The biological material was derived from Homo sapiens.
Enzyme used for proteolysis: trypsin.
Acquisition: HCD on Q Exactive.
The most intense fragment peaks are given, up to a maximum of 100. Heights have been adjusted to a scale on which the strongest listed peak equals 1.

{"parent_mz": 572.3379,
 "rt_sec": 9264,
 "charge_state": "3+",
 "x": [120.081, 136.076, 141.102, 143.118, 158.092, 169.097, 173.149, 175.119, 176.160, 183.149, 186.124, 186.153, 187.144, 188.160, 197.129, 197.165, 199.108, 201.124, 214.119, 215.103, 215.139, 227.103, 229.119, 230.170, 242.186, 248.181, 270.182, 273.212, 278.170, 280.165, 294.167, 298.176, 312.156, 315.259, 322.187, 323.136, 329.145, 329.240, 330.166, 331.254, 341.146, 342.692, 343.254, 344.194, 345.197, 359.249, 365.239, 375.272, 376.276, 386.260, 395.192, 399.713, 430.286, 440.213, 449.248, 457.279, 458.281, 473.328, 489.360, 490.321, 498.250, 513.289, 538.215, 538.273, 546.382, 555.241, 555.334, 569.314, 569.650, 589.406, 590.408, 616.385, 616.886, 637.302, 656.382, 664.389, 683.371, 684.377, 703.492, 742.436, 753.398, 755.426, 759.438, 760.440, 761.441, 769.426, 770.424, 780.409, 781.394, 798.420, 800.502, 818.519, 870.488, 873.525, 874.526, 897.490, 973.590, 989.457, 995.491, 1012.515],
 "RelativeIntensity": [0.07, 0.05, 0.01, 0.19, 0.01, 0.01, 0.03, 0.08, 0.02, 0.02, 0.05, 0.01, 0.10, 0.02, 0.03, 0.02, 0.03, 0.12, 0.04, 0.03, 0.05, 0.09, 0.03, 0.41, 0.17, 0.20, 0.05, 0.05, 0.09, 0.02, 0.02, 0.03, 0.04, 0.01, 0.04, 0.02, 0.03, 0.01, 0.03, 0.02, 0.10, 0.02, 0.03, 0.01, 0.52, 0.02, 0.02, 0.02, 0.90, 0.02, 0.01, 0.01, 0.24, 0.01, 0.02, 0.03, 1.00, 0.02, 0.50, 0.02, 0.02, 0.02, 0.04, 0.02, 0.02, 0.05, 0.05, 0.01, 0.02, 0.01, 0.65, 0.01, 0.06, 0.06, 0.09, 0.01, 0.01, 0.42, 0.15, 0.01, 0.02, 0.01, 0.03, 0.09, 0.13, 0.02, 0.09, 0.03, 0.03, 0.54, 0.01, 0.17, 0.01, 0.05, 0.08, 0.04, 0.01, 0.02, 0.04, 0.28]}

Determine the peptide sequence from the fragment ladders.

With m/z 572.3379 and charge 3+, the precursor has a neutral mass of 1713.992 Da.

The y ladder begins at 19.018 (water plus a proton) and is read from the C-terminus:
y1 376.276: +357.258 = K(+229.16)
y2 489.360: +113.084 = L/I
y3 590.408: +101.048 = T
y4 703.492: +113.084 = L/I
y5 818.519: +115.027 = D
MH+ exceeds the last y ion by 896.48, corresponding to a gap (residues unknown)

The b ladder begins at 1.007 (a proton) and is read from the N-terminus:
b1 345.197: +344.190 = D with the terminal +229.16
b2 458.281: +113.084 = L/I
b3 555.334: +97.053 = P
b4 684.377: +129.043 = E
b5 798.420: +114.043 = N
b6 897.490: +99.070 = V
b7 1012.515: +115.025 = D

The match is the peptide [TMT6plex]-DIPENVDITLK[TMT6plex]. Its calculated mass is 1713.992 Da. Caveat: nothing in these steps tells L from I.

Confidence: 99%
Marked peaks:
mz,ion
186.12,internal NV-CO
187.14,internal IT-CO
197.13,internal IT-H2O
199.11,internal PE-CO
201.12,internal DI-CO
214.12,internal NV
215.10,internal VD
215.14,internal IT
227.10,internal PE
229.12,internal DI
230.17,whole tag
312.16,internal DIT-H2O
323.14,internal PEN-H2O
329.15,internal NVD
330.17,internal DIT
341.15,internal PEN
345.20,b1
359.25,y1-NH3
376.28,y1
430.29,a2
440.21,internal PENV
458.28,b2
489.36,y2
555.24,internal PENVD
555.33,b3
590.41,y3
656.38,a4
684.38,b4
703.49,y4
770.42,a5
780.41,b5-H2O
781.39,b5-NH3
798.42,b5
800.50,y5-H2O
818.52,y5
897.49,b6
995.49,b7-NH3
1012.52,b7